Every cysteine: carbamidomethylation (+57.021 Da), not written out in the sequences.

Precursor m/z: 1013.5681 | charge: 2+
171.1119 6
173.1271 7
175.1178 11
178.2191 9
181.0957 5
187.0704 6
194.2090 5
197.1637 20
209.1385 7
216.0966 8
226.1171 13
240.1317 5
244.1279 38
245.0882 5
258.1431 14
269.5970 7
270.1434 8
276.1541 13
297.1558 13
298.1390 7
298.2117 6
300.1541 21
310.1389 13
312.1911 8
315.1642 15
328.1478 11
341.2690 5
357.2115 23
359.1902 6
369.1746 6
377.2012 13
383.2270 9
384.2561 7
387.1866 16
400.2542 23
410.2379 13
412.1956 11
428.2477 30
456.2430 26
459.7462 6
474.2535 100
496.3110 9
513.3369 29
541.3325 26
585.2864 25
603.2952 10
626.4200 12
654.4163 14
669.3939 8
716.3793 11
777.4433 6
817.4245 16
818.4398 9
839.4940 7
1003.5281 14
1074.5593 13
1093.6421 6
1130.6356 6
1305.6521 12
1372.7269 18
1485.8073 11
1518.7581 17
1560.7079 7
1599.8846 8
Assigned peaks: internal LG at 171.1119; internal DA at 187.0704; b2-18 at 226.1171; b2 at 244.1279; y2-18 at 258.1431; y2 at 276.1541; b3-18 at 297.1558; b3-17 at 298.1390; internal AIL at 298.2117; internal DAI at 300.1541; internal EPT-18 at 310.1389; b3 at 315.1642; internal EPT at 328.1478; y3-18 at 359.1902; y3 at 377.2012; a4 at 400.2542; b4-18 at 410.2379; b4 at 428.2477; y4-18 at 456.2430; y4 at 474.2535; a5 at 513.3369; b5 at 541.3325; y5-18 at 585.2864; y5 at 603.2952; a6 at 626.4200; b6 at 654.4163; y6 at 716.3793; y7 at 817.4245; b9 at 839.4940; y9 at 1003.5281; y10 at 1074.5593; y14 at 1372.7269; y15 at 1485.8073
Best match: KDAILLGAGIASVTLEPTEK
Match confidence: 98%
Modifications: none
Chemical formula: C90H156N22O30
Calculated monoisotopic mass: 2025.1358 Da
Share of listed intensity explained: 68%
Cleavages seen: 14 of 19
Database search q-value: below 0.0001
Protein match: Beta-1,3-glucanase-like protein (Fjoh_0200, A5FNI7)
Position in protein: 431-450
Species: Flavobacterium johnsoniae
Observed mass: 2025.122 Da

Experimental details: Sample: Flavobacterium johnsoniae UW101. Experimental condition: strain: UW101; material: soluble fraction; extract: SDS-PAGE gel bands, trypsin digest. The digesting enzyme was trypsin. Measurements were performed with Orbitrap Fusion Lumos as the instrument.